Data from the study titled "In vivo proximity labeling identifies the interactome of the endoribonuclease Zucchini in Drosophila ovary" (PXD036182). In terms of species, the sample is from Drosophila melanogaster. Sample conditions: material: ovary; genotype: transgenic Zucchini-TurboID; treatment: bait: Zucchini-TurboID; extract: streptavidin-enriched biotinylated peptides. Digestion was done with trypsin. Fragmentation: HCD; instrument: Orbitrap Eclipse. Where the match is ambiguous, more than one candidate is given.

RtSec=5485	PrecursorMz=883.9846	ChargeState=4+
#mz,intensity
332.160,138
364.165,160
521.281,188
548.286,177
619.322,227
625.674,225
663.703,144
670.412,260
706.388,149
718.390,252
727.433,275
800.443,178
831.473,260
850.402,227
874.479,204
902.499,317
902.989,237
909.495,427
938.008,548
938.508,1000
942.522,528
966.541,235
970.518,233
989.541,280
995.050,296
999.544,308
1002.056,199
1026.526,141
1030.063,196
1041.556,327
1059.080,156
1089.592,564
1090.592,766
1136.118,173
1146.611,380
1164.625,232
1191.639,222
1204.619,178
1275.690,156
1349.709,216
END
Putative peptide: GDDHTKPVPK(+57.02)LVVGVFGAIAGAASVFGNTPLDVVK
Probability correct: 0.30
Explained peaks: 625.674 (b18(3+)), 670.412 (y6), 800.443 (b15(2+)), 850.402 (b8), 938.008 (b18(2+)), 938.508 (b18(2+) M+1), 942.522 (y9), 1030.063 (b20(2+)), 1089.592 (y10), 1090.592 (y10 M+1), 1136.118 (y24-NH3(2+)), 1164.625 (b24-NH3(2+)), 1275.690 (y12)